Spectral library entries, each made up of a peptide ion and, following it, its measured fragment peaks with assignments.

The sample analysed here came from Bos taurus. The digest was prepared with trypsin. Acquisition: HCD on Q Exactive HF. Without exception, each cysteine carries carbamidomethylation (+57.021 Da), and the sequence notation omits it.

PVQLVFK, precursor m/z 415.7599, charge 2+
- 120.081	12 "F immonium"
- 129.102	12 "y1-H2O"
- 130.086	9 "y1-NH3"
- 147.113	24 "y1"
- 169.134	38 "a2"
- 170.059	7
- 175.119	3
- 183.113	7
- 185.165	5
- 197.129	10 "b2"
- 199.180	4
- 201.123	100
- 214.157	4
- 227.477	4
- 227.506	4
- 228.136	8
- 229.117	11
- 242.152	8
- 242.186	3
- 260.197	21
- 276.171	3 "y2-H2O"
- 288.203	4
- 294.182	16 "y2"
- 325.187	14 "b3"
- 326.966	57
- 341.220	15 "int VQL"
- 344.145	22
- 344.976	89
- 375.222	10
- 393.249	6 "y3"
- 429.236	5
- 438.269	11 "b4"
- 490.251	17
- 506.335	5 "y4"
- 603.333	41
- 616.374	3
- 617.368	8 "y5-NH3"
- 634.391	12 "y5"
- 733.455	13 "y6"
- 734.468	3
P(correct): 99%

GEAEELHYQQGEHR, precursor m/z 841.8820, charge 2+
- 110.072	38 "H immonium"
- 129.101	11
- 175.119	72 "y1"
- 187.072	28 "b2"
- 201.087	15 "int EA"
- 258.109	29 "b3"
- 312.178	36 "y2"
- 330.130	15 "int EAE"
- 387.151	14 "b4"
- 468.248	21
- 498.250	20 "y4"
- 503.256	23
- 516.194	11 "b5"
- 527.743	34 "y8 2+"
- 539.283	24
- 584.285	21 "y9 2+"
- 626.301	28 "y5"
- 629.281	9 "b6"
- 650.311	12
- 671.368	10
- 703.340	12
- 738.338	22 "a7"
- 748.847	25 "y12 2+"
- 754.359	55 "y6"
- 766.340	26 "b7"
- 778.333	22
- 800.413	10
- 824.400	12
- 825.408	16
- 832.893	11
- 833.371	23 "p-NH3 2+"
- 901.403	12 "a8"
- 917.423	100 "y7"
- 926.434	17
- 929.389	19 "b8"
- 1037.452	9 "y8-NH3"
- 1054.482	92 "y8"
- 1167.556	34 "y9"
- 1296.592	21 "y10"
- 1425.657	10 "y11"
P(correct): 99%

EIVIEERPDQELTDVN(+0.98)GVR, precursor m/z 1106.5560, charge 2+
- 122.955	14
- 123.011	17
- 123.067	10
- 175.119	25 "y1"
- 209.103	14
- 215.141	9 "a2"
- 243.133	11 "b2"
- 289.161	12
- 322.185	11
- 331.209	100 "y3"
- 342.198	7 "b3"
- 428.226	6 "y4-H2O"
- 446.236	21 "y4"
- 545.303	67 "y5"
- 750.373	11 "y13 2+"
- 814.890	10 "y14 2+"
- 815.414	10
- 858.445	8
- 874.473	6
- 961.504	8
- 996.400	7
- 1081.548	32 "b9"
- 1085.548	6
- 1088.540	6
- 1089.509	11
- 1097.561	26 "p-H2O 2+"
- 1099.010	15
- 1116.548	7
- 1131.563	20 "y10"
- 1232.530	8
- 1343.654	12 "y12"
- 1379.593	6
- 1466.625	9
- 1603.711	6
- 1660.711	13
- 1667.812	47 "b14"
- 1669.755	17
- 1766.880	6 "b15"
- 1767.887	7 "b15 M+1"
- 1881.907	43 "b16"
P(correct): 99%